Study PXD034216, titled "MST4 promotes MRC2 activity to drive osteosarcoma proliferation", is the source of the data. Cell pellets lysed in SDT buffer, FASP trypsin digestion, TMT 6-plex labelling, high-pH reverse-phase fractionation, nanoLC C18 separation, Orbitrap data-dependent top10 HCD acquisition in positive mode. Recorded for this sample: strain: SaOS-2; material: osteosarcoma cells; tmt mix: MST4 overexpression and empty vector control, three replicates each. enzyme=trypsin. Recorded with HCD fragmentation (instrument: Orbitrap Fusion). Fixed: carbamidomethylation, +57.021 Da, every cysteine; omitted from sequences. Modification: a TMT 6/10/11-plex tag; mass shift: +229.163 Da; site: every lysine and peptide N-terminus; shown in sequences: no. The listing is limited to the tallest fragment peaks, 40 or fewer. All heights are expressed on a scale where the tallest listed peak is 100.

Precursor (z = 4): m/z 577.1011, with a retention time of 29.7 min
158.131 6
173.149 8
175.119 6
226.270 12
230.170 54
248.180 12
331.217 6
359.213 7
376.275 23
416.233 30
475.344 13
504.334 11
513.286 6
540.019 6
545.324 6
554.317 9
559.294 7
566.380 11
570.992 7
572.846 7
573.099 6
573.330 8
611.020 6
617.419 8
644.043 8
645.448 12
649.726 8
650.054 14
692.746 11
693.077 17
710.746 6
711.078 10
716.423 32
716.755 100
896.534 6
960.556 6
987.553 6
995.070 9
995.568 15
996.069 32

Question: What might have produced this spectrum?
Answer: EAEEKEKEGIVK (confidence 0.99)

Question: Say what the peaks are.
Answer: y1 376.275, y2 475.344, y4 645.448, y6++ 566.380, y8+++ 540.019, y11+++ 649.726, b1 359.213, b3 559.294, b8+++ 554.317, b9+++ 573.330, b10+++ 611.020, b11+++ 644.043, a1 331.217, p-NH3++++ 572.846, intact tag 230.170, p-NH3++++ 13C 573.099, y11+++ 13C 650.054

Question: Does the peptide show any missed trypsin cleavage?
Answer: No cut occurred after K5 and K7, so the count is 2.

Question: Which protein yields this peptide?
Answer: FACT complex subunit SPT16 (SUPT16H, Q9Y5B9), residues 636 to 647.

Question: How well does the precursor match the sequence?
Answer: A theoretical m/z of 577.1001 puts the error at +1.8 ppm.